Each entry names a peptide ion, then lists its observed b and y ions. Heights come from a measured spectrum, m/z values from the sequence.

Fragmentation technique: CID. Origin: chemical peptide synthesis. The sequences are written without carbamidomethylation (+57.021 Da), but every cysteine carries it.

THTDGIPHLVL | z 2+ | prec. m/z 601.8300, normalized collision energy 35
231.170	3% "y2"
239.114	19% "b2"
340.162	4% "b3"
344.254	1% "y3"
430.206	41% "b8^2"
455.188	5% "b4"
481.313	3% "y4"
486.749	89% "b9^2"
512.210	2% "b5"
536.283	100% "b10^2"
551.306	3% "y10^2"
578.366	40% "y5"
625.294	31% "b6"
691.450	1% "y6"
722.347	2% "b7"
748.472	5% "y7"
859.406	8% "b8"
863.499	6% "y8"
964.546	30% "y9"
972.490	6% "b9"

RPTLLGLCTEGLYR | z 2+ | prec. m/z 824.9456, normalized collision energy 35
254.161	5% "b2"
338.182	5% "y2"
355.209	2% "b3"
376.245	2% "b7^2"
451.266	4% "y3"
456.260	2% "b8^2"
468.293	4% "b4"
506.250	2% "y8^2"
508.288	100% "y4"
534.761	2% "y9^2"
571.305	2% "b10^2"
581.377	13% "b5"
591.303	1% "y10^2"
599.816	8% "b11^2"
637.330	11% "y5"
638.398	12% "b6"
647.845	3% "y11^2"
656.358	9% "b12^2"
698.369	3% "y12^2"
737.890	6% "b13^2"
738.378	13% "y6"
746.895	5% "y13^2"
751.482	22% "b7"
898.409	11% "y7"
911.513	13% "b8"
1011.493	15% "y8"
1012.561	17% "b9"
1068.514	36% "y9"
1141.603	96% "b10"
1181.598	23% "y10"
1198.625	24% "b11"
1294.682	21% "y11"
1311.709	33% "b12"
1395.730	16% "y12"
1474.772	39% "b13"
1492.783	62% "y13"

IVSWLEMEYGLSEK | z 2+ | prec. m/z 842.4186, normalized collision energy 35
276.155	5% "y2"
300.192	3% "b3"
363.187	34% "y3"
476.271	14% "y4"
486.271	18% "b4"
533.293	46% "y5"
599.355	19% "b5"
692.826	11% "y11^2"
696.356	54% "y6"
728.398	19% "b6"
736.342	38% "y12^2"
785.877	6% "y13^2"
825.399	36% "y7"
859.438	7% "b7"
956.439	58% "y8"
988.481	20% "b8"
1085.482	100% "y9"
1151.544	20% "b9"
1198.566	58% "y10"
1208.566	19% "b10"
1321.650	33% "b11"
1384.645	18% "y11"
1408.682	8% "b12"
1471.677	53% "y12"
1537.724	3% "b13"
1570.746	1% "y13"

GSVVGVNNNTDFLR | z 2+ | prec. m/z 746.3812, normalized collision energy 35
288.203	5% "y2"
343.198	3% "b4"
400.219	17% "b5"
435.271	11% "y3"
440.220	2% "y7^2"
499.287	3% "b6"
546.775	3% "y9^2"
550.298	11% "y4"
575.286	2% "y10^2"
613.330	14% "b7"
624.820	16% "y11^2"
651.346	12% "y5"
674.354	5% "y12^2"
717.870	43% "y13^2"
727.373	5% "b8"
765.389	11% "y6"
841.416	4% "b9"
879.432	26% "y7"
942.464	5% "b10"
993.475	14% "y8"
1057.491	8% "b11"
1092.543	100% "y9"
1149.565	10% "y10"
1204.559	5% "b12"
1248.633	2% "y11"
1317.643	11% "b13"

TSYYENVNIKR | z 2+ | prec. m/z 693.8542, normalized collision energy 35
303.214	11% "y2"
352.150	8% "b3"
372.230	1% "y6^2"
416.298	9% "y3"
436.751	3% "y7^2"
515.214	6% "b4"
518.283	26% "y8^2"
530.341	49% "y4"
599.814	100% "y9^2"
606.798	2% "b10^2"
629.409	27% "y5"
643.330	10% "y10^2"
644.256	18% "b5"
743.452	60% "y6"
857.368	10% "b7"
872.495	66% "y7"
971.411	5% "b8"
1035.558	50% "y8"
1084.495	9% "b9"
1198.621	13% "y9"
1212.589	2% "b10"

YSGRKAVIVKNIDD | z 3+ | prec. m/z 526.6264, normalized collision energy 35
249.072	15% "y2"
251.103	11% "b2"
296.664	4% "b5^2"
332.182	13% "b6^2"
381.716	48% "b7^2"
408.727	11% "y7^2"
438.259	50% "b8^2"
458.261	11% "y8^2"
464.225	4% "b4"
476.199	26% "y4"
487.793	15% "b9^2"
551.840	11% "b10^2"
592.320	22% "b5"
604.294	39% "y5"
608.862	11% "b11^2"
663.357	15% "b6"
664.388	48% "y12^2"
665.404	100% "b12^2"
703.362	78% "y6"
707.904	52% "y13^2"
722.917	61% "b13^2"
762.426	22% "b7"
816.446	48% "y7"
875.510	4% "b8"
915.515	7% "y8"
974.578	7% "b9"

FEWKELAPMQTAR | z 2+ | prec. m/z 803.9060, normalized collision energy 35
277.118	4% "b2"
347.204	1% "y3"
444.242	3% "y8^2"
463.198	7% "b3"
475.262	2% "y4"
572.811	9% "y10^2"
591.293	5% "b4"
606.303	2% "y5"
665.850	52% "y11^2"
703.356	100% "y6"
720.335	18% "b5"
730.372	4% "y12^2"
774.393	60% "y7"
833.419	21% "b6"
887.477	49% "y8"
904.456	42% "b7"
1016.519	65% "y9"
1132.550	1% "b9"
1144.614	9% "y10"
1260.608	2% "b10"
1330.694	2% "y11"
1432.693	2% "b12"

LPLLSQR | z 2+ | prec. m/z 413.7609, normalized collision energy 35
175.119	3% "y1"
211.144	12% "b2"
303.178	2% "y2"
308.692	3% "y5^2"
324.228	11% "b3"
357.219	100% "y6^2"
390.210	19% "y3"
437.312	4% "b4"
503.294	19% "y4"
616.378	28% "y5"
713.430	8% "y6"

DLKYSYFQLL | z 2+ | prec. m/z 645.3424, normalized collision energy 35
229.118	3% "b2"
245.186	12% "y2"
357.213	21% "b3"
373.245	7% "y3"
459.224	2% "b7^2"
520.313	23% "y4"
523.253	23% "b8^2"
531.287	2% "y8^2"
579.795	100% "b9^2"
587.829	2% "y9^2"
607.309	14% "b5"
683.376	10% "y5"
770.408	30% "y6"
917.440	22% "b7"
933.472	21% "y7"
1045.499	53% "b8"
1061.567	10% "y8"
1158.583	11% "b9"